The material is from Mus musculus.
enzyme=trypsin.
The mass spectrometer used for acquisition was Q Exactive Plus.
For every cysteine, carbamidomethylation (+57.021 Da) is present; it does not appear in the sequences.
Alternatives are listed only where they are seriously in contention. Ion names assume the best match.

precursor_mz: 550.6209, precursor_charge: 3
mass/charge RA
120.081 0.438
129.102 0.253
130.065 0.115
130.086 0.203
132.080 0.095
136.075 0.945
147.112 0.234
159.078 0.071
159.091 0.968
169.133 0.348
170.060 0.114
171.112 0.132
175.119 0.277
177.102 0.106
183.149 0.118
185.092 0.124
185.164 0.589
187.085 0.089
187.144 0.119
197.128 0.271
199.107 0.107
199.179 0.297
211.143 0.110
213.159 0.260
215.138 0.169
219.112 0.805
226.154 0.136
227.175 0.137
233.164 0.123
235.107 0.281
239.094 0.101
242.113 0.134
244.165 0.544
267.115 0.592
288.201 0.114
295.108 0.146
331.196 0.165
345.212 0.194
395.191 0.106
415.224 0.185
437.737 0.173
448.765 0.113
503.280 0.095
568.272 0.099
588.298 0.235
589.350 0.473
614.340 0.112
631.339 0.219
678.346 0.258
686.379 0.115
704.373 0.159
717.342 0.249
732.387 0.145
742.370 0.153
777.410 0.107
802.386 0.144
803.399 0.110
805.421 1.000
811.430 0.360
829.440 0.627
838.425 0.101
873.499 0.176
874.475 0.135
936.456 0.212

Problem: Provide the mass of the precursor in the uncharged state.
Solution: 1648.841 Da, found by subtracting 1.00728 from the m/z and multiplying the difference by 3.

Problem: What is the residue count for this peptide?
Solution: Residue count: 15.

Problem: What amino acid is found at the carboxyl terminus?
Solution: Residue: lysine (K).

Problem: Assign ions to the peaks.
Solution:
ion	m/z
y1 +K	147.112
y2 +P	244.165
y3 +T	345.212
y5 +SA	503.280
y6 +Q	631.339
y7 +T	732.387
y8 +P	829.440
y8(2+)	415.224
b2 +VL	213.159
y1-H2O	129.102
y1-NH3	130.086
y2-H2O	226.154
y8-H2O	811.430
b7-H2O	803.399
a2	185.164
immonium Y	136.075
immonium W	159.091

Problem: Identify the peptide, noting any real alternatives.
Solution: VLTTGYWPTQSATPK, 99%

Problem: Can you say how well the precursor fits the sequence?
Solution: From the calculated m/z, 550.6226, an error of -3.1 ppm follows.